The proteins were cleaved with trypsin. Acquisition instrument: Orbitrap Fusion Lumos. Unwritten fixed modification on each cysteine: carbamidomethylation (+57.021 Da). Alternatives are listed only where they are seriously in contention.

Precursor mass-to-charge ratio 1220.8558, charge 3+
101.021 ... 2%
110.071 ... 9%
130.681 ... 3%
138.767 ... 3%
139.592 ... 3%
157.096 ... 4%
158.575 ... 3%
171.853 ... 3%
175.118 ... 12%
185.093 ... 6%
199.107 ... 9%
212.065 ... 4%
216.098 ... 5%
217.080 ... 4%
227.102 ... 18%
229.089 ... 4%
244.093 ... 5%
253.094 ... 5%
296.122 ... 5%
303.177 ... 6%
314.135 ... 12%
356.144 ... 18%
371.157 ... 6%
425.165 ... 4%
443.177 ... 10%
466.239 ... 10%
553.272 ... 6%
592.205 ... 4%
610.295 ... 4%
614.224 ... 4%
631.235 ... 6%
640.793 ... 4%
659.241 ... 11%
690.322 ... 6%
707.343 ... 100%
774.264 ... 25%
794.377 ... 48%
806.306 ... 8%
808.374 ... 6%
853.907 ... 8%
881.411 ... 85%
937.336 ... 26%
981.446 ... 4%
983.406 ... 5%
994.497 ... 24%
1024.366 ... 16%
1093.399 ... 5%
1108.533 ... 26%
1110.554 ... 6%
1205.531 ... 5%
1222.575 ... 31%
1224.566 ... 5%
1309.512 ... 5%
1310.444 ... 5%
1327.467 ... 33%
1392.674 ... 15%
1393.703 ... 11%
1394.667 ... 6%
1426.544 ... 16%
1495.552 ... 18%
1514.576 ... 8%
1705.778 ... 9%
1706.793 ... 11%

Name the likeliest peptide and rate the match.
NEDYHDYSSTDVSPEESPSEGLNNLSSPGSYQR 99%

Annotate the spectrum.
110.071  imm H
157.096  int(SP-28)
175.118  y1
185.093  int(SP)
199.107  int(PE-28)
216.098  a2
217.080  int(TD)
227.102  int(PE)
244.093  b2
253.094  int(HD)
296.122  int(SPE-18)
303.177  y2
314.135  int(SPE)
356.144  int(PEE)
371.157  int(PSEG)
443.177  int(SPEE)
466.239  y3
553.272  y4
610.295  y5
659.241  b5
690.322  y6-17
707.343  y6
774.264  b6
794.377  y7
881.411  y8
937.336  b7
994.497  y9
1024.366  b8
1108.533  y10
1222.575  y11
1310.444  b11-17
1327.467  b11
1392.674  y13
1426.544  b12
1495.552  b13-18

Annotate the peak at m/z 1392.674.
m/z 1392.674 represents y13, namely the last 13 residues (GLNNLSSPGSYQR), charge 1+.

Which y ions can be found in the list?
y1, y2, y3, y4, y5, y6, y7, y8, y9, y10, y11 and y13.